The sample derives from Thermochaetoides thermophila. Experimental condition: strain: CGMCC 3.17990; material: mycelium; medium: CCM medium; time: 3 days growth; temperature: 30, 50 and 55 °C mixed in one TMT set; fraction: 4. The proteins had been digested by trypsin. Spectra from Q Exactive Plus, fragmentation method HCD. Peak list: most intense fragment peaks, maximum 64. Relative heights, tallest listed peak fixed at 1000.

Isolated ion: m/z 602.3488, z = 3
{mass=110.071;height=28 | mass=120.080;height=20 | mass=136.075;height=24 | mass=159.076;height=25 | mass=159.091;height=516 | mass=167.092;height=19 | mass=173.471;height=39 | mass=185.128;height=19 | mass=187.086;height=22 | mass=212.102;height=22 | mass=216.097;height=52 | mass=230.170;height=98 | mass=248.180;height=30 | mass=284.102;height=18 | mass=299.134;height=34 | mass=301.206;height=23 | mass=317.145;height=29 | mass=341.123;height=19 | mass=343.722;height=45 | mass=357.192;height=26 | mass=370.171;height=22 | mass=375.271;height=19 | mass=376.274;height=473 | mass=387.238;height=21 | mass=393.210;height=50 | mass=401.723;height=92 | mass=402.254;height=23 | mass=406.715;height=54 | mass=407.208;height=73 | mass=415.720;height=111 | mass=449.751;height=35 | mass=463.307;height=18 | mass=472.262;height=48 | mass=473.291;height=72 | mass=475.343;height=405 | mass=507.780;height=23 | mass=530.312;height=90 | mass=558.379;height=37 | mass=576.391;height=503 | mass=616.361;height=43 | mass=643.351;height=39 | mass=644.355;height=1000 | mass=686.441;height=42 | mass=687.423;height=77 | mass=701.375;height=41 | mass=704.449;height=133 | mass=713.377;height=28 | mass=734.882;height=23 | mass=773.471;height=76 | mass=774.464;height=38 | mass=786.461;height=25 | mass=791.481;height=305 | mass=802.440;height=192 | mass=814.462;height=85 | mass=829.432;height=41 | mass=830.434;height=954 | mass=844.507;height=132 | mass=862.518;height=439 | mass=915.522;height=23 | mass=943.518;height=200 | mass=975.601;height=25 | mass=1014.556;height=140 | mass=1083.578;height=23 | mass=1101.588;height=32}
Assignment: [TMT6plex]-ATAGNWIASQTVK[TMT6plex] [99%]
PTMs: a TMT 6/10/11-plex tag on the N-terminus and a TMT 6/10/11-plex tag on K13
Chemical formula: C75[13C]8H135N19[15N]2O23
Theoretical neutral mass: 1804.0249 Da
Mass error: -0.2 ppm
Share of listed intensity explained: 85%
Backbone bonds with an ion: 12 of 12
Source protein: Proteasome subunit beta (CTHT_0059780, G0SEU9)
Protein's organism: Chaetomium thermophilum
Measured neutral mass: 1804.025 Da
Ions assigned: 159.076 int AS | 159.091 imm. W | 185.128 int IA | 216.097 int SQ | 230.170 whole tag | 299.134 int SQT-H2O | 301.206 b1 | 317.145 int SQT | 343.722 y4-H2O++ | 376.274 y1 | 387.238 y5-H2O++ | 402.254 b2 | 473.291 b3 | 475.343 y2 | 530.312 b4 | 558.379 y3-H2O | 576.391 y3 | 616.361 a5 | 644.355 b5 | 686.441 y4-H2O | 687.423 y4-NH3 | 704.449 y4 | 773.471 y5-H2O | 791.481 y5 | 802.440 a6 | 830.434 b6 | 844.507 y6-H2O | 862.518 y6 | 915.522 a7 | 943.518 b7 | 975.601 y7 | 1014.556 b8 | 1083.578 b9-H2O | 1101.588 b9